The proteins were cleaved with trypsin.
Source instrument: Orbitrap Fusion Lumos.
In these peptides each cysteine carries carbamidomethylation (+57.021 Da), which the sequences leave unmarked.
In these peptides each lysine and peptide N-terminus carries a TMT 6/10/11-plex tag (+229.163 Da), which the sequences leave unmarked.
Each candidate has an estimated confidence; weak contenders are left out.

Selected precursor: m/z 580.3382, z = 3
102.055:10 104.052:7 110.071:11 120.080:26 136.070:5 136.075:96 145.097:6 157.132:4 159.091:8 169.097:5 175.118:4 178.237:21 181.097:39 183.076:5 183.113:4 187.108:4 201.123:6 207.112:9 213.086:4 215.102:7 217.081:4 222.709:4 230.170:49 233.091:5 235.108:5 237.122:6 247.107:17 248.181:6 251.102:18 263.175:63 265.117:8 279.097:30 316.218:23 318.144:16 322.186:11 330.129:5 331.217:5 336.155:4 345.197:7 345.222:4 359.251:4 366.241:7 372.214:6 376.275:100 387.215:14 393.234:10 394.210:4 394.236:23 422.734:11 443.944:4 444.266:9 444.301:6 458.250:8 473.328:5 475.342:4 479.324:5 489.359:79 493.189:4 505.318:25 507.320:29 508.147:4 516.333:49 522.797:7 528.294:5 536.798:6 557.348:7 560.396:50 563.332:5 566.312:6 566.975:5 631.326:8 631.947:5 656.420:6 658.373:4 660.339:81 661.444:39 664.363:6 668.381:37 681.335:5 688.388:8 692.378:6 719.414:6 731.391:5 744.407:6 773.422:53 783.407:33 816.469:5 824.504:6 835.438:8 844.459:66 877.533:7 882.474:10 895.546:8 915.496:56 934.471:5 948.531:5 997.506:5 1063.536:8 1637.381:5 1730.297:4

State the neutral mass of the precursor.
Result 1737.993 Da; calc: (m/z − 1.00728) × 3.

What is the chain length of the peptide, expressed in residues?
12 residues long.

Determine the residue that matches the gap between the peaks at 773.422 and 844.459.
Observed 71.037, residue mass 71.037, matched to alanine (A).

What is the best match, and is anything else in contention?
DLSDLAAYTALK 0.99

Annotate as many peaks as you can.
376.28: y1, 136.08: imm Y, 660.34: b4, 489.36: y2, 844.46: b6, 915.50: b7, 773.42: b5, 560.40: y3, 230.17: tag ion, 661.44: y4, 247.11: internal YT-H2O, 318.14: internal AYT-H2O, 207.11: internal AY-CO, 895.55: y6, 265.12: internal YT, 345.20: b1, 877.53: y6-H2O, 824.50: y5, 201.12: internal LS, 237.12: internal YT-CO, 816.47: a6, 235.11: internal AY, 359.25: y1-NH3, 183.11: internal LS-H2O, 336.16: internal AYT